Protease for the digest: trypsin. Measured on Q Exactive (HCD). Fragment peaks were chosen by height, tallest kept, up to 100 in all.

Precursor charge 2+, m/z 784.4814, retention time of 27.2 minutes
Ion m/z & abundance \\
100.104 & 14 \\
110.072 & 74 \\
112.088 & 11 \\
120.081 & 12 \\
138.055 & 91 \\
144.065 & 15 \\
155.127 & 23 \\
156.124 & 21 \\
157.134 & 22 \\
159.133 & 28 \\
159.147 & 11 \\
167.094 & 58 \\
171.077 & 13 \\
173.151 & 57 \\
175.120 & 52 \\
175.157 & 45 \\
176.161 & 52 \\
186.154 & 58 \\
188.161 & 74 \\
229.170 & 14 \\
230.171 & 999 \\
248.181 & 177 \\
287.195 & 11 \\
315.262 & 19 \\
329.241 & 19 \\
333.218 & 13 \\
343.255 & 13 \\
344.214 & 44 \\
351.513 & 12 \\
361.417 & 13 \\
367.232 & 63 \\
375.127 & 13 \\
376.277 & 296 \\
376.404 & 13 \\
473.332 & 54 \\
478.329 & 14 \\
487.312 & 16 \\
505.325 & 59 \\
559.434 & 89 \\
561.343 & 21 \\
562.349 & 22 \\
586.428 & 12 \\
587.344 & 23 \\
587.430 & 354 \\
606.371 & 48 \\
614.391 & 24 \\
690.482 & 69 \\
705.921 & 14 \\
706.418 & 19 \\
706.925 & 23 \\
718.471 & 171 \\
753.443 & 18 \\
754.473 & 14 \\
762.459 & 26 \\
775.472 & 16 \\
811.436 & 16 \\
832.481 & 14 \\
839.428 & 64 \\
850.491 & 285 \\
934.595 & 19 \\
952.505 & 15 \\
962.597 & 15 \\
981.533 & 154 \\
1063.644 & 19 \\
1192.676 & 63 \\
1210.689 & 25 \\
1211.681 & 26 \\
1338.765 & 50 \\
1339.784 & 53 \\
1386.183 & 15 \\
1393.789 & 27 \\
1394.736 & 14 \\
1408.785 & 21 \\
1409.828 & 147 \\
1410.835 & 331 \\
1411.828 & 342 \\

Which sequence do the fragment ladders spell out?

From precursor m/z 784.4814 and charge 2+, the neutral mass comes to 1566.948 Da.

y ladder, starting at 19.018 for water plus a proton, read from the C-terminus:
y1 376.277: +357.259 = K(+229.16)
y2 505.325: +129.048 = E
y3 606.371: +101.046 = T
y4 753.443: +147.072 = F
y5 850.491: +97.048 = P
y6 981.533: +131.042 = M
Gap between the last y ion and the whole peptide (MH+): 586.42 = K(+229.16) with the terminal +229.16

We read the b series from the N-terminus, starting from a proton (1.007):
b1 587.430: +586.423 = K(+229.16) with the terminal +229.16
b2 718.471: +131.041 = M
b4 962.597: +244.126 = a gap that fits F + P, or L/I + M (order open)
b5 1063.644: +101.047 = T
b6 1192.676: +129.032 = E
MH+ - H2O - last b ion: 357.27 = K(+229.16)

Matched to [TMT6plex]-K[TMT6plex]MPFTEK[TMT6plex], 1566.941 Da calc.

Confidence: 0.99
Fragment ions: 376.28 (y1); 505.33 (y2); 606.37 (y3); 753.44 (y4); 850.49 (y5); 981.53 (y6); 587.43 (b1); 718.47 (b2); 962.60 (b4); 1063.64 (b5); 1192.68 (b6); 487.31 (y2-H2O); 832.48 (y5-H2O); 559.43 (a1); 690.48 (a2); 934.60 (a4); 775.47 (precursor-H2O(2+)); 120.08 (imm. F); 230.17 (intact tag)